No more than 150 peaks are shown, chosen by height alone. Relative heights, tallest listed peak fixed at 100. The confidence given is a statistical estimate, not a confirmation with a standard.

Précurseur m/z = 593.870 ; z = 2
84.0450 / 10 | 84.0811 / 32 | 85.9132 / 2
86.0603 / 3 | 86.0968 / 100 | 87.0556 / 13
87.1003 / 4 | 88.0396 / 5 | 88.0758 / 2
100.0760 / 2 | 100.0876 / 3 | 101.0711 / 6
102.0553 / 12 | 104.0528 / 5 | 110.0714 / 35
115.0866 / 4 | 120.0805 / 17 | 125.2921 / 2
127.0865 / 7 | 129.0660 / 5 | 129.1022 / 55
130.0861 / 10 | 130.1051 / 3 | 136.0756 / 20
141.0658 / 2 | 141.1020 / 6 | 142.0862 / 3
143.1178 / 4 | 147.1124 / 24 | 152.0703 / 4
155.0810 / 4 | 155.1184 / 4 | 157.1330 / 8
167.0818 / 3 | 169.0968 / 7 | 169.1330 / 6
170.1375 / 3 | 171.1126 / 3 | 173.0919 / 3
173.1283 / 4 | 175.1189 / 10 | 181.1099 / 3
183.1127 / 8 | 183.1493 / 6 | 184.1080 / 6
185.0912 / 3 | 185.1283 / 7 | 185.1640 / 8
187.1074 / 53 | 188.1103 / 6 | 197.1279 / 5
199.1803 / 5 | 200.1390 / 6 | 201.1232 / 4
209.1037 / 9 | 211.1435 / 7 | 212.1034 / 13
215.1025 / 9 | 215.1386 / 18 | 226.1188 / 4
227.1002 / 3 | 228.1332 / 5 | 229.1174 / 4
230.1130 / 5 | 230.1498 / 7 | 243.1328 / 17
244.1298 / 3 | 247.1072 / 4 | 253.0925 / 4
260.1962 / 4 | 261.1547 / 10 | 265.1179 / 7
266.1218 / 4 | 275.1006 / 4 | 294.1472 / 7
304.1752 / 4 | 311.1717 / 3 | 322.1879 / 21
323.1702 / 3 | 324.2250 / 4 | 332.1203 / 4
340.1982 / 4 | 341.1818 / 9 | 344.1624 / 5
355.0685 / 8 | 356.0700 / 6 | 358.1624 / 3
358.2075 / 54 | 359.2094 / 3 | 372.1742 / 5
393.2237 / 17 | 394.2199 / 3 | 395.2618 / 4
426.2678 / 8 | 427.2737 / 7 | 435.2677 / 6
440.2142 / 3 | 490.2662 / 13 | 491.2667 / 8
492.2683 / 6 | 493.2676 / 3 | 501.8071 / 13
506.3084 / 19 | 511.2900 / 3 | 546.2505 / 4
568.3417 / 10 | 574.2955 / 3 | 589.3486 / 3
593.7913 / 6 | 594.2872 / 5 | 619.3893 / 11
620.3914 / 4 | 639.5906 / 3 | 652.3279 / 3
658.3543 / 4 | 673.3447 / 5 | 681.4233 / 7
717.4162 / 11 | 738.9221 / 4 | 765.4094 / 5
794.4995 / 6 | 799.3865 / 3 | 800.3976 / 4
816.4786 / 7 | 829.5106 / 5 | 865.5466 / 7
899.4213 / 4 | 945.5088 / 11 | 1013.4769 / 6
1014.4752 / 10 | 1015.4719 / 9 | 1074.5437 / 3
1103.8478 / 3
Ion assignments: 147.11 y1 +K, 261.15 y2 +N, 358.21 y3 +P, 568.34 y5 +PI, 681.42 y6 +L, 865.55 y8 +AI, 501.81 y9²⁺ +H, 185.13 b2 +LA, 322.19 b3 +H, 393.22 b4 +A, 506.31 b5 +I, 619.39 b6 +L, 129.10 y1-H2O, 130.09 y1-NH3, 244.13 y2-NH3, 340.20 y3-H2O, 341.18 y3-NH3, 304.18 b3-H2O, 157.13 a2, 324.23 ILP internal, 395.26 AILP internal, 435.27 HAIL internal, 84.08 Imm-K-NH3, 86.10 Imm-L/I, 87.06 Imm-N, 110.07 Imm-H, 87.10 Imm-L/I isotope, 130.11 y1-H2O isotope, 359.21 y3 isotope, 620.39 b6 isotope
Possible identities:
  LAHAILPIPNK - very high, 99%
PTMs: none
Chemical formula: C56H95N15O13
Backbone bonds with an ion: 8 of 10
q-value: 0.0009
Source protein: MIP family channel protein (HMP0721_1170, E6MGN7)
Position in protein: 194-204
Measured neutral mass: 1185.725 Da
Residues the ladder does not order: L1-A2, P7-I8

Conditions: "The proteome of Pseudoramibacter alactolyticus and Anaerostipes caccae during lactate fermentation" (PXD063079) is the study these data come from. The study covers Anaerostipes caccae and Pseudoramibacter alactolyticus. Sample details: material: cells; time: mid-exponential phase. Protease for the digest: trypsin. Tandem mass spectra were obtained on Q Exactive by means of HCD fragmentation.